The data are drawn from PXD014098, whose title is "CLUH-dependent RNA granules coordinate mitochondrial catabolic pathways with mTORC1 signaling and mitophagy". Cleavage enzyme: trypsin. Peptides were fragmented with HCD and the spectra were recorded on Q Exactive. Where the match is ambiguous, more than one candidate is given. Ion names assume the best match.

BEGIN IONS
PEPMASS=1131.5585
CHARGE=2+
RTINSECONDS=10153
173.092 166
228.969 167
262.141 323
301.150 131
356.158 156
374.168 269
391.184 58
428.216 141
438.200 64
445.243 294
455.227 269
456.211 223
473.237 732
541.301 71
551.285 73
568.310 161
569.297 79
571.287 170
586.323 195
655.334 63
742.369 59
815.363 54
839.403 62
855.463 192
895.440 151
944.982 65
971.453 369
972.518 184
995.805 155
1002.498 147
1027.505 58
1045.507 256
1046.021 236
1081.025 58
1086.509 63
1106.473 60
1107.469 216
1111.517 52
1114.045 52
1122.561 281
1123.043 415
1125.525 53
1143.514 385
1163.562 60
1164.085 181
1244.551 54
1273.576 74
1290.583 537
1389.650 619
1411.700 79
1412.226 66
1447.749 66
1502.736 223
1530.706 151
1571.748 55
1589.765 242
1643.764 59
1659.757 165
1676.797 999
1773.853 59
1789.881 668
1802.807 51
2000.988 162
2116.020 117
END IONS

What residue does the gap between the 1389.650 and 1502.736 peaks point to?
Peak-to-peak difference 113.086; matches leucine or isoleucine (L/I), residue mass 113.084.

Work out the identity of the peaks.
y(2) 262.141
y(3) 391.184
y(6) 815.363
y(7) 971.453
y(9) 1143.514
y(10) 1290.583
y(11) 1389.650
y(12) 1502.736
y(13) 1589.765
y(14) 1676.797
y(15) 1789.881
y(15)^2 895.440
y(16)^2 944.982
y(18)^2 1045.507
y(19)^2 1081.025
b(2) 173.092
b(4) 374.168
b(5) 473.237
b(6) 586.323
b(14) 1447.749
b(18) 2000.988
b(19) 2116.020
y(13)-H2O 1571.748
y(14)-NH3 1659.757
b(4)-H2O 356.158
b(5)-H2O 455.227
b(5)-NH3 456.211
b(6)-H2O 568.310
b(6)-NH3 569.297
b(7)-H2O 655.334
b(8)-H2O 742.369
b(9)-H2O 855.463
a(5) 445.243
parent-H2O^2 1122.561
parent-NH3^2 1123.043
internal SNV 301.150

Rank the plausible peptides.
#1 TASNVISSIVFGDRFNYEDK (confidence 99%)

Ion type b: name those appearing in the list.
b2, b4, b5, b6, b14, b18 and b19.